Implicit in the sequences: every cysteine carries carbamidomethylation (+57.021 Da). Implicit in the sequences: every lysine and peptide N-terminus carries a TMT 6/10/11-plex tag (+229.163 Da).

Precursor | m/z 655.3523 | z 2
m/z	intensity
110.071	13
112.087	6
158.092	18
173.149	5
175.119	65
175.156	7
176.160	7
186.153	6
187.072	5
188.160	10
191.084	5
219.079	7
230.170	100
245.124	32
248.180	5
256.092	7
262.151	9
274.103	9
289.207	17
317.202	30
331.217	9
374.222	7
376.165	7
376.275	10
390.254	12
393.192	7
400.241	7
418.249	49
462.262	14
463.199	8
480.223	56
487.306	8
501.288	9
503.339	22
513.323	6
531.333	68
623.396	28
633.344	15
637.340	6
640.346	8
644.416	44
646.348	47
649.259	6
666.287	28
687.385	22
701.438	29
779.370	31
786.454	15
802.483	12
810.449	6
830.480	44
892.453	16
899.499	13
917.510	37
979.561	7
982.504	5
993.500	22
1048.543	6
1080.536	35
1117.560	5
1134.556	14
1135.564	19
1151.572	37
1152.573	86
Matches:
* STIIGESMSR (99%)
Theoretical neutral mass: 1308.6910 Da
Mass error: -0.8 ppm
Bonds covered: 9 of 9
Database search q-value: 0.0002
Protein: Arginine--tRNA ligase, cytoplasmic (Rars1, Q9D0I9)
Species: Mus musculus
Measured neutral mass: 1308.690 Da
Order not fixed by the main ion series: none
Peak annotations:
immonium R-NH3	112.09
y1-NH3	158.09
y1	175.12
int(GE)	187.07
int(SM-CO)	191.08
int(SM)	219.08
whole tag	230.17
y2-NH3	245.12
int(GES-H2O)	256.09
y2	262.15
int(GES)	274.10
a1	289.21
b1	317.20
y3-NH3	376.17
a2	390.25
y3	393.19
b2-H2O	400.24
b2	418.25
y4-NH3	463.20
y4	480.22
a3	503.34
b3-H2O	513.32
b3	531.33
b4	644.42
prec-H2O^2+	646.35
y6-NH3	649.26
y6	666.29
b5	701.44
y7	779.37
a6	802.48
b6	830.48
y8	892.45
b7-H2O	899.50
b7	917.51
y9	993.50
b8	1048.54

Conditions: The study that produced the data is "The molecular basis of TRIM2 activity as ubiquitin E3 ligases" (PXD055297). Organisms in this study: Homo sapiens and Mus musculus. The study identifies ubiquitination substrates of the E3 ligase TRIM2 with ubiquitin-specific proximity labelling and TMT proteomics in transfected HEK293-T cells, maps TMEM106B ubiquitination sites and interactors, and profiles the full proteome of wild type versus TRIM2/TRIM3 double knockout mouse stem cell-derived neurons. Conditions of this sample: method: TMT isobaric labelling, high pH reversed-phase fractionation, nanoLC-MS/MS DDA; fraction: fraction 10. Digested with trypsin. The technique used to fragment the peptides was HCD.